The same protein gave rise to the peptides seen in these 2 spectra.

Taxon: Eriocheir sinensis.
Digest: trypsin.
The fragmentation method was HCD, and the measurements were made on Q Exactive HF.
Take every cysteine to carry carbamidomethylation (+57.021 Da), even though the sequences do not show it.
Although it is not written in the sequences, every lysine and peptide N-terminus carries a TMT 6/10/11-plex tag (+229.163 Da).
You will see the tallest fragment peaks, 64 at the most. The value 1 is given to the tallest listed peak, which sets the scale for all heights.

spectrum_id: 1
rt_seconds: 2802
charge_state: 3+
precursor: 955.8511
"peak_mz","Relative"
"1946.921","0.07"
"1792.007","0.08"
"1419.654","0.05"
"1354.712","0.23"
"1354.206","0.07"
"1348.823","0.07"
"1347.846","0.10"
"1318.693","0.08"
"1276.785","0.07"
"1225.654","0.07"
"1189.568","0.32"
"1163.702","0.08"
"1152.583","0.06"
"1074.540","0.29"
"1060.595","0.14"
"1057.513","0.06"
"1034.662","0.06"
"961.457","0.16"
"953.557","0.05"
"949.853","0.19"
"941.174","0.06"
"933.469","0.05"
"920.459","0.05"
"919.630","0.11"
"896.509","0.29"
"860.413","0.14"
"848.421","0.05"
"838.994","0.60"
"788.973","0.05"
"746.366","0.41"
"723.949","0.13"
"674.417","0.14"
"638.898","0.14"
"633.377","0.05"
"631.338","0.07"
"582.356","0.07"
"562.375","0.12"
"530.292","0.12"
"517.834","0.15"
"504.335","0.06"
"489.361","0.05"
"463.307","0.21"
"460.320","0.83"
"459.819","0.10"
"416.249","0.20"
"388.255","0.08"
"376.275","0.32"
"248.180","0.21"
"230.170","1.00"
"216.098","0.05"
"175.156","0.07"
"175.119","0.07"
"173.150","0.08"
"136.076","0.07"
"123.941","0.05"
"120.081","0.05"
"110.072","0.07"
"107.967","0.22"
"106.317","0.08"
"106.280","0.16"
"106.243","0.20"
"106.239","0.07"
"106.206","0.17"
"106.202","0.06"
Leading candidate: WNTDNTLN(deam)TEVALEDKVSK
Assignment confidence: 99%
Next best: -
Assignments: 230.170 is tag ion; 460.320 is y4²⁺; 838.994 is y11²⁺; 746.366 is b4; 376.275 is y1; 1189.568 is b8; 896.509 is y12²⁺; 1074.540 is b7; 463.307 is y2; 416.249 is b1; 949.853 is precursor-H2O³⁺; 961.457 is b6; 517.834 is y5²⁺; 674.417 is y8²⁺; 1060.595 is y15²⁺; 638.898 is y7²⁺; 860.413 is b5; 723.949 is y9²⁺; 530.292 is b2; 562.375 is y3; 919.630 is y4; 1792.007 is y12; 388.255 is a1; 1163.702 is y6; 631.338 is b3; 1946.921 is b15; 1225.654 is y18²⁺; 582.356 is y6²⁺; 1276.785 is y7; 1057.513 is b7-NH3; 1034.662 is y5; 1152.583 is b16²⁺; 1419.654 is b10; 216.098 is int. NT; 933.469 is a6

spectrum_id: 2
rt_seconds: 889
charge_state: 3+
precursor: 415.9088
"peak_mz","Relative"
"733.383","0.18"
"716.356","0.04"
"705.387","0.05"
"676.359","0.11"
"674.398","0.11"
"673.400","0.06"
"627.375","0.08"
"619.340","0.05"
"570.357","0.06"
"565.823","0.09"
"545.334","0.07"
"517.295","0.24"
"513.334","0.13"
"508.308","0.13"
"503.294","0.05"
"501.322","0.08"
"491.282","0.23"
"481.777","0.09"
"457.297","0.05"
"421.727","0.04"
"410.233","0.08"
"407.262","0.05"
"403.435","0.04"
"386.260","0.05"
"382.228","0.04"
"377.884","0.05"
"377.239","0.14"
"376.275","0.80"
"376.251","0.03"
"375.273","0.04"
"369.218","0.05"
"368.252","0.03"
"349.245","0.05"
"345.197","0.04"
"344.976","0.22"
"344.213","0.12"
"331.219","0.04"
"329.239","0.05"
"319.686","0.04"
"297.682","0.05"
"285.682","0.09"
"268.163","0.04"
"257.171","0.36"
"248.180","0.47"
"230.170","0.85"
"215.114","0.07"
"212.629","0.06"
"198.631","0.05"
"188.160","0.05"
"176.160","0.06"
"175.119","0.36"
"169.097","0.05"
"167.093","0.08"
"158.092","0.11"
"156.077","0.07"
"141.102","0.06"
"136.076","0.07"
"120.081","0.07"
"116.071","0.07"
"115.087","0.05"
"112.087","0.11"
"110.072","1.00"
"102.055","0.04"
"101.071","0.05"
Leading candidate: FNQGGHK
Assignment confidence: 99%
Next best: -
Assignments: 110.072 is immonium H; 230.170 is tag ion; 376.275 is y1; 257.171 is y2²⁺; 491.282 is b2; 733.383 is b5; 377.239 is b1; 513.334 is y2; 676.359 is b4; 285.682 is y3²⁺; 410.233 is precursor-NH3³⁺; 627.375 is y4; 120.081 is immonium F; 570.357 is y3; 101.071 is immonium Q; 619.340 is b3; 349.245 is a1; 705.387 is a5; 716.356 is b5-NH3

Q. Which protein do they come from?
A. Voltage-dependent anion-selective channel (D9IG67).

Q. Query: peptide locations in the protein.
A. WNTDNTLNTEVALEDKVSK (74-92), FNQGGHK (267-273).

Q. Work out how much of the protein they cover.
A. Of 282 residues, they cover 26 (9%).